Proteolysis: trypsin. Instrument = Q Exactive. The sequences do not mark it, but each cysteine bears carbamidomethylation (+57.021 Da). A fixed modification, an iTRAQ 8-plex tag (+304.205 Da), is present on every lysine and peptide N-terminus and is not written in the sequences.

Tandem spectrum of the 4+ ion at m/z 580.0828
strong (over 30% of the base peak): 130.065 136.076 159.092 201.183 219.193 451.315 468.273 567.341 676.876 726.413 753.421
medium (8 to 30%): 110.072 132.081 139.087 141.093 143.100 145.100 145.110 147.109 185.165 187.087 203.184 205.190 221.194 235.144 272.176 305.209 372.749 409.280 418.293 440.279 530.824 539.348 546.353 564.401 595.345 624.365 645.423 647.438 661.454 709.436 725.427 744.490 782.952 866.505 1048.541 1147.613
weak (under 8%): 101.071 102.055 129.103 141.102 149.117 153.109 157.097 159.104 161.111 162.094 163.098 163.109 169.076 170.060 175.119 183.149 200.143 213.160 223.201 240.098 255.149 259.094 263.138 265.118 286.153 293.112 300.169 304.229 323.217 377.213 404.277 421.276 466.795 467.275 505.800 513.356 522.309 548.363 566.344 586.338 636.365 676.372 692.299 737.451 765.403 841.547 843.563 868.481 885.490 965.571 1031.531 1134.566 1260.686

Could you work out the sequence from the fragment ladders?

Neutral mass 2316.302 Da (precursor m/z 580.0828, 4+).

y series, C-terminal end first, starting from the mass of water plus a proton (19.018):
y1 451.315: +432.297 = K(+304.21)
y2 564.401: +113.086 = L/I
y3 661.454: +97.053 = P
Last y ion to whole peptide (MH+): 1655.86 = a gap (residues unknown)

In the b series, reading runs from the N-terminus and begins at a proton (1.007):
b1 468.273: +467.266 = Y with the terminal +304.21
b2 567.341: +99.068 = V
b3 753.421: +186.080 = W
b4 866.505: +113.084 = L/I
b5 965.571: +99.066 = V

From b 965.571, y 661.454 and the neutral mass: 691.29 = a gap (residues unknown)

The steps fix YVWLV[691.29]PLK, where a mass stands for residues that they leave open. L is written for L/I.

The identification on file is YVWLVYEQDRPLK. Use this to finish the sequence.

YEQDR accounts for the 691.29 gap (calc. 691.293).
Its calculated mass is 2316.309 Da, and the precursor gives 2316.302.

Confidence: 0.99
Interpreted peaks:
ion	m/z
y1	451.315
y2	564.401
y3	661.454
y4++	409.280
y5++	466.795
y6++	530.824
y7++	595.345
y8++	676.876
y9++	726.413
y10++	782.952
b1	468.273
b2	567.341
b3	753.421
b4	866.505
b5	965.571
y7-H2O++	586.338
a1	440.279
a2	539.348
a3	725.427
internal LV-CO	185.165
internal LV	213.160
internal VY-CO	235.144
internal VY	263.138
internal YE-CO	265.118
internal WL-CO	272.176
internal VW	286.153
internal YE	293.112
internal WL	300.169
Q immonium	101.071
E immonium	102.055
Y immonium	136.076
W immonium	159.092
tag ion	305.209